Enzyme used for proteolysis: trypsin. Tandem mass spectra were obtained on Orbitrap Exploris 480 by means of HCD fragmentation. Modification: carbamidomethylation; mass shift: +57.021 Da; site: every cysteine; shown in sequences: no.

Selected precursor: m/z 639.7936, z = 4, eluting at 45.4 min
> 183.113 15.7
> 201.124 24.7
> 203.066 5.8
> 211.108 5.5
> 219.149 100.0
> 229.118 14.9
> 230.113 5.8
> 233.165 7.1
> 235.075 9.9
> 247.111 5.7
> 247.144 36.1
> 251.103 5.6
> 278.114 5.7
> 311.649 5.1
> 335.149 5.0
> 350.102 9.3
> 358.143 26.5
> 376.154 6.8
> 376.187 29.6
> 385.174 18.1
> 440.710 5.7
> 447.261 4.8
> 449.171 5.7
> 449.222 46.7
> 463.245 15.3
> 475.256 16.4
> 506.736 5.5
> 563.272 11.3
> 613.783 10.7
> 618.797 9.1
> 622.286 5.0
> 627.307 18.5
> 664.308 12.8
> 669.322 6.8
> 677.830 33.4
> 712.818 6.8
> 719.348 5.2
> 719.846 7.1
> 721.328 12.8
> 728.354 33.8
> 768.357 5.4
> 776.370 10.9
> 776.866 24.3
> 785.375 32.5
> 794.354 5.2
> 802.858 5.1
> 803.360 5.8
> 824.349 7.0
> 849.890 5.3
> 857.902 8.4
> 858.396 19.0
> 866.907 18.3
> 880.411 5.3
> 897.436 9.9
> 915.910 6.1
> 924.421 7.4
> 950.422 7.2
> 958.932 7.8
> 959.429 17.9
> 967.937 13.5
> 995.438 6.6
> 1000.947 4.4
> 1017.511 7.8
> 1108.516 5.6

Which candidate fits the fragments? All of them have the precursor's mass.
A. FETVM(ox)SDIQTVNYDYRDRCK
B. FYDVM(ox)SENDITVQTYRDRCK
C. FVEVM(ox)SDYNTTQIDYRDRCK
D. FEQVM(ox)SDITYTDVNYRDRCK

Result: C, FVEVM(ox)SDYNTTQIDYRDRCK. Match counts for b and y ions: 4 for A, 4 for B, 17 for C and 3 for D.

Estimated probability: 99%
Assigned peaks: int VE-CO = 201.124 | int SD = 203.066 | int VE-H2O = 211.108 | a2 = 219.149 | int VE = 229.118 | int TQ = 230.113 | int M(ox)S = 235.075 | int VM(ox) = 247.111 | b2 = 247.144 | int YN = 278.114 | int M(ox)SD = 350.102 | int EVM(ox)-H2O = 358.143 | int EVM(ox) = 376.154 | b3 = 376.187 | y6-NH3²⁺ = 440.710 | a4 = 447.261 | int VM(ox)SD = 449.171 | y6²⁺ = 449.222 | y3 = 463.245 | b4 = 475.256 | y7²⁺ = 506.736 | y8²⁺ = 563.272 | y9-NH3²⁺ = 618.797 | b5 = 622.286 | y9²⁺ = 627.307 | y10-NH3²⁺ = 669.322 | y10²⁺ = 677.830 | y11-H2O²⁺ = 719.348 | y11-NH3²⁺ = 719.846 | y11²⁺ = 728.354 | y12-H2O²⁺ = 776.370 | y12-NH3²⁺ = 776.866 | y12²⁺ = 785.375 | b7 = 824.349 | y13-H2O²⁺ = 857.902 | y13-NH3²⁺ = 858.396 | y13²⁺ = 866.907 | y6-NH3 = 880.411 | y6 = 897.436 | y14-NH3²⁺ = 915.910 | y14²⁺ = 924.421 | y15-H2O²⁺ = 958.932 | y15-NH3²⁺ = 959.429 | y15²⁺ = 967.937 | y7-NH3 = 995.438 | y8-NH3 = 1108.516